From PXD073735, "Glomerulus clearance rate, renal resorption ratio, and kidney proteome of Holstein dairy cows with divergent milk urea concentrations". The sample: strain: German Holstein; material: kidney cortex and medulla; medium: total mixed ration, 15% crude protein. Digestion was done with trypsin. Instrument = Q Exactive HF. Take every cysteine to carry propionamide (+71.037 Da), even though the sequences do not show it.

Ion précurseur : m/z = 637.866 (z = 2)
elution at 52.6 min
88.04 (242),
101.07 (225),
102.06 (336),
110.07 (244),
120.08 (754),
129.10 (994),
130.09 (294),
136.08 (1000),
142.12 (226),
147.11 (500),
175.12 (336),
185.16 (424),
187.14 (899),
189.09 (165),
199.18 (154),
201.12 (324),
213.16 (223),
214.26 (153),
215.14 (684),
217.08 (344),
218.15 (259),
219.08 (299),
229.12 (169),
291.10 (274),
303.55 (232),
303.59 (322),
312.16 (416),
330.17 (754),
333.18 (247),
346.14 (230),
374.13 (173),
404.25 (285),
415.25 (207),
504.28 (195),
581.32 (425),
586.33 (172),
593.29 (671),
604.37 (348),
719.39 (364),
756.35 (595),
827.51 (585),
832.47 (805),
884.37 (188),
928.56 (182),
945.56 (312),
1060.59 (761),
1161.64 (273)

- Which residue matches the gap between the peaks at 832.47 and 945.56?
  The residue matching the gap of 113.09 is leucine or isoleucine (L/I), residue mass 113.08.

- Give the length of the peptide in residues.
  It contains 11 residues.

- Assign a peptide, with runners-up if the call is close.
  ITDILDSIKEK [99%]

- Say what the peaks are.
  y1-H2O = 129.10; a2 = 187.14; y7 = 832.47; y9 = 1060.59; b3 = 330.17; b2 = 215.14; y1 = 147.11; y10++ = 581.32; b3-H2O = 312.16; y6 = 719.39; y5 = 604.37; E immonium = 102.06; y8 = 945.56; y1-NH3 = 130.09; y3 = 404.25; y10 = 1161.64; D immonium = 88.04

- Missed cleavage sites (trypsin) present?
  Total missed: 1 (after K9).

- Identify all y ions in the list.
  y1, y3, y5, y6, y7, y8, y9 and y10.

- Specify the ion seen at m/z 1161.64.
  That peak, m/z 1161.64, is y10: the last 10 residues (TDILDSIKEK), charge 1+.